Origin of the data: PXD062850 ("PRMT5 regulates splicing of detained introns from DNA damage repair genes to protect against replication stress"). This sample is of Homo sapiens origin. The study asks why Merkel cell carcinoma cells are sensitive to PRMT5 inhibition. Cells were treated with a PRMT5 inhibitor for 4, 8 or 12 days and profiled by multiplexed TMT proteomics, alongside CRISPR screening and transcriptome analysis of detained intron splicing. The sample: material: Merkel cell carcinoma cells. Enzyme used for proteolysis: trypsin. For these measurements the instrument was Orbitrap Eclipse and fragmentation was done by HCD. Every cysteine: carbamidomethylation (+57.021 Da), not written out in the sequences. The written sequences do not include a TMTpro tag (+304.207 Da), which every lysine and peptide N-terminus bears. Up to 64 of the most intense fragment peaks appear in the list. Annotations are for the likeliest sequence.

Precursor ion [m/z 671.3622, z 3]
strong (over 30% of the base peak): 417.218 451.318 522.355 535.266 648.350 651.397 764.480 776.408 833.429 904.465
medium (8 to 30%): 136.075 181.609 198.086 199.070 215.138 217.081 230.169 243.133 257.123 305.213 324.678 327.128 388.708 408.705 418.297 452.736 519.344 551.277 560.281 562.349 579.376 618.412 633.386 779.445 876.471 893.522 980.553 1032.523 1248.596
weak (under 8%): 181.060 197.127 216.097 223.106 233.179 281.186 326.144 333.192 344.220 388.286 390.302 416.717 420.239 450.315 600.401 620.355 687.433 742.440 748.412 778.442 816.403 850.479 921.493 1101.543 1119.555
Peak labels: y1+ 451.32, y2+ 522.36, y3+ 651.40, b2+ 535.27, b4+ 776.41, b3+ 648.35, b6+ 904.47, b5+ 833.43, y4+ 764.48, b7+ 1032.52, whole tag 305.21, y3-H2O+ 633.39, QS-H2O internal 198.09, SE internal 217.08, a6+ 876.47, y6+ 980.55, b9+ 1248.60, y5+ 893.52, QGA internal 257.12, EI internal 243.13, EI-CO internal 215.14, SE-H2O internal 199.07, b1+ 420.24, a4+ 748.41, QS internal 216.10, b5-NH3+ 816.40, b8+ 1119.56, a3+ 620.36, b8-H2O+ 1101.54
Candidate: DDLQGAQSEIEAK (confident)
Modified residues: only the fixed ones
Molecular formula: C73[13C]14H144N18[15N]4O31
Precursor mass error: -3.5 ppm
Matched intensity: 64%
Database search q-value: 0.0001
Protein match: Sarcolemmal membrane-associated protein (SLMAP, Q14BN4)
Neutral mass: 2011.065 Da
Stretches of unproven order: none